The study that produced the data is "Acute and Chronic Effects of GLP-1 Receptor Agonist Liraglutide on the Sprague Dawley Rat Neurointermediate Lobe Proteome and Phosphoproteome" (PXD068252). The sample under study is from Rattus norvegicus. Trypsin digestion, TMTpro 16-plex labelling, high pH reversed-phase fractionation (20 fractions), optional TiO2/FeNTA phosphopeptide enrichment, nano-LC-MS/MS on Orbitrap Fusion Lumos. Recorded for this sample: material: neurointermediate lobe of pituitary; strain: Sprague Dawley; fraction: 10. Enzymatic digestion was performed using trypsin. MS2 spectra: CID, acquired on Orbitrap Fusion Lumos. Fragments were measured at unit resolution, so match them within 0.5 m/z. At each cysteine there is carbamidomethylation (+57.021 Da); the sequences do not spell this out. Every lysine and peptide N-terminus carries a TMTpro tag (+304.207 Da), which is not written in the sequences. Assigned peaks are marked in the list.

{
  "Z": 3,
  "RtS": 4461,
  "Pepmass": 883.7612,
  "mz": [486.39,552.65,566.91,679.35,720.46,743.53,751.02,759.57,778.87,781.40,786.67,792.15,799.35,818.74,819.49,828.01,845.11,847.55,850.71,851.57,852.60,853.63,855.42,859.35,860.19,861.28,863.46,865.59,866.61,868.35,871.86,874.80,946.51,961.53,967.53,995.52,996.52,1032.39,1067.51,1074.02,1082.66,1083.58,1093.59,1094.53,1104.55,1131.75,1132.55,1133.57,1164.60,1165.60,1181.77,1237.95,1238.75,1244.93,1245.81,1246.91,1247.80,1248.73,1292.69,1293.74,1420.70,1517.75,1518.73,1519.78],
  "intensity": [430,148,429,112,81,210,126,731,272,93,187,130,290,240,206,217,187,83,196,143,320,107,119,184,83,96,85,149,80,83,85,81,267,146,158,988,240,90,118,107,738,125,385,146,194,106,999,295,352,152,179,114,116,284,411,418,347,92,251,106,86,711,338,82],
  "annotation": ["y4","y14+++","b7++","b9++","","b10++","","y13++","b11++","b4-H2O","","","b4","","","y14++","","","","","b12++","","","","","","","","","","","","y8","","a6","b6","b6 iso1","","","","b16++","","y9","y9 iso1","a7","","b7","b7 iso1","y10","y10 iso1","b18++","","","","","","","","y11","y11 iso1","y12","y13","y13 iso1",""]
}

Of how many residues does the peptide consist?
Residues: 20.

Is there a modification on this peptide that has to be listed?
No.

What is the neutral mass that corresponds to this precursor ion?
2648.262 Da, where the mass equals 3 times (m/z − 1.00728).

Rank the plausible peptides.
CSCSPVHPQQAFCNADVVIR, 0.99

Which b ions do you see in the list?
b4, b6, b7, b9, b10, b11, b12, b16 and b18.

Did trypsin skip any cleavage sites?
None.